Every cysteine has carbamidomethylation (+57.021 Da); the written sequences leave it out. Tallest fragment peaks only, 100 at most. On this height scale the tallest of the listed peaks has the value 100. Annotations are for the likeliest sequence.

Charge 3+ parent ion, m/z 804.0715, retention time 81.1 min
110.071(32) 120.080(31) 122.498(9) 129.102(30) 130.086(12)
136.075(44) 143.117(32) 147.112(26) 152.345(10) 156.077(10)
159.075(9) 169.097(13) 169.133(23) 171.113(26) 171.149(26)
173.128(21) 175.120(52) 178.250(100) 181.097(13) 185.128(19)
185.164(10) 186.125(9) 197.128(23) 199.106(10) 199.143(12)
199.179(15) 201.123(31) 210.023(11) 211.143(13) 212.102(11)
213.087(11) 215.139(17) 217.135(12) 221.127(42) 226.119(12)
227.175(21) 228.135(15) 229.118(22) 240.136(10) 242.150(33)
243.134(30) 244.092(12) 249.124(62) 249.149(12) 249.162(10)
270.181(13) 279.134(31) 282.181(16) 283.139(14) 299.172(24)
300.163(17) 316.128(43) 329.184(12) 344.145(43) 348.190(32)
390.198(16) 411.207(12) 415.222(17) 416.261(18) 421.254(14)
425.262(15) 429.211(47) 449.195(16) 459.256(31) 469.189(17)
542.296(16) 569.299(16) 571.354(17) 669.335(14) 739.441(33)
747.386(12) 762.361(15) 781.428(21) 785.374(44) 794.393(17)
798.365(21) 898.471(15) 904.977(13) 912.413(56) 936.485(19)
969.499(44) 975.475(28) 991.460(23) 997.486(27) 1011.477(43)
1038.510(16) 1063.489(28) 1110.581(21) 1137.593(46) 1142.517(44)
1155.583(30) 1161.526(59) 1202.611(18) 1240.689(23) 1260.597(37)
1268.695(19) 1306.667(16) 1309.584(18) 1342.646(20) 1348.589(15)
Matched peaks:
  110.071 imm H
  143.117 a2+
  171.113 b2+
  175.120 y1+
  270.181 b3+
  425.262 y3+
  569.299 b11-H2O++
  669.335 y5+
  798.365 y6+
  898.471 b8+
  912.413 y7+
  969.499 b9+
  1011.477 y8+
  1137.593 b11-H2O+
  1142.517 y9+
  1155.583 b11+
  1240.689 a12+
  1268.695 b12+
  1342.646 y11+
ID: AVVLRDDEAVSIMVNEEDHLR (99%)
Mods: none; Molecular formula: C101H168N30O36S; Cleavages seen: 13 of 20; Order not fixed by the main ion series: A1-V2, L4-E8, E17-D18, H19-L20

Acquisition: Origin (species): Moorella thermoacetica ATCC 39073. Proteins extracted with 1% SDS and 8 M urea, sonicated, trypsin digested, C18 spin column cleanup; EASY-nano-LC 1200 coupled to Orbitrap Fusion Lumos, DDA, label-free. The sample: strain: ATCC 39073. Digestion protease: trypsin. The mass spectrometer used was Orbitrap Fusion Lumos, with HCD as the fragmentation method.